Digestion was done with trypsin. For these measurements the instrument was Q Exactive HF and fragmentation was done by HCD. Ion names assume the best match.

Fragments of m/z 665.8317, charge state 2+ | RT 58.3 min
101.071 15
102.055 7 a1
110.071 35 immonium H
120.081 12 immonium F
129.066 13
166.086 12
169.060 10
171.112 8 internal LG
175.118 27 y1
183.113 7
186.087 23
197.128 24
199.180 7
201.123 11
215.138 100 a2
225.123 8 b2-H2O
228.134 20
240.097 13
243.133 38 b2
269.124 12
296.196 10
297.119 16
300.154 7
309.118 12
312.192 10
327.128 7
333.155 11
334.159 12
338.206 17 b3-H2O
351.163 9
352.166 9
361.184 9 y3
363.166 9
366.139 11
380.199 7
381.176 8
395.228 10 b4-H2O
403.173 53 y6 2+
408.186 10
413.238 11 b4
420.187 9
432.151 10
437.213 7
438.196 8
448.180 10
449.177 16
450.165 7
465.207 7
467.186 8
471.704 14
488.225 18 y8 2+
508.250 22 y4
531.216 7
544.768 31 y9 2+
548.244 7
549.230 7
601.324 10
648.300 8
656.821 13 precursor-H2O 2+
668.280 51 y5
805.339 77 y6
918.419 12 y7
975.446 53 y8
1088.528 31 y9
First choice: EILGIHC(+57.02)FGER (confidence 0.99)
Modified residues: carbamidomethylation on C7 | Error: -0.8 ppm | Share of listed intensity explained: 59% | Bond coverage: 8 of 10 | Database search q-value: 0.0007